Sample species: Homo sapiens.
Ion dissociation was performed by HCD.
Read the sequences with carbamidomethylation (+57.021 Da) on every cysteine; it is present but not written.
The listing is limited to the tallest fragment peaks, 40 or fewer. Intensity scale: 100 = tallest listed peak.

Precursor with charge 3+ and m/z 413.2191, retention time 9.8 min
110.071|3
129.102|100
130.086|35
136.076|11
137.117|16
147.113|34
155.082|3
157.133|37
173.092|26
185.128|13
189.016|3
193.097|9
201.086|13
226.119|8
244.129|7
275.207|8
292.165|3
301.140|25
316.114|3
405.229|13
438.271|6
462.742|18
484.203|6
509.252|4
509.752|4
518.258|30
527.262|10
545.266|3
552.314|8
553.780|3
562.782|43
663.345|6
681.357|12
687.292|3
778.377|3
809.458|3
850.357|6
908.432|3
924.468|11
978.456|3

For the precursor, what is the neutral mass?
Evaluating 3 × (m/z − 1.00728) gives 1236.635 Da.

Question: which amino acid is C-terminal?
Lysine, symbol K.

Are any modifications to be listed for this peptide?
Modifications to report: none.

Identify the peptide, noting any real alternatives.
LAEDKENYKK (confidence 99%)

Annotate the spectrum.
147.11 y1 | 275.21 y2 | 438.27 y3 | 552.31 y4 | 681.36 y5 | 809.46 y6 | 405.23 y6 2+ | 462.74 y7 2+ | 527.26 y8 2+ | 562.78 y9 2+ | 185.13 b2 | 129.10 y1-H2O | 130.09 y1-NH3 | 663.35 y5-H2O | 518.26 y8-H2O 2+ | 553.78 y9-H2O 2+ | 157.13 a2 | 173.09 internal-AE-CO | 201.09 internal-AE | 244.13 internal-DK | 292.17 internal-YK | 316.11 internal-AED | 136.08 immonium Y

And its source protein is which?
Heat shock protein HSP 90-alpha (HSP90AA1, P07900), residues 427 to 436; the same sequence is also encoded elsewhere (other genes: 1).

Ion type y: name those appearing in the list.
y1, y2, y3, y4, y5, y6, y7, y8 and y9.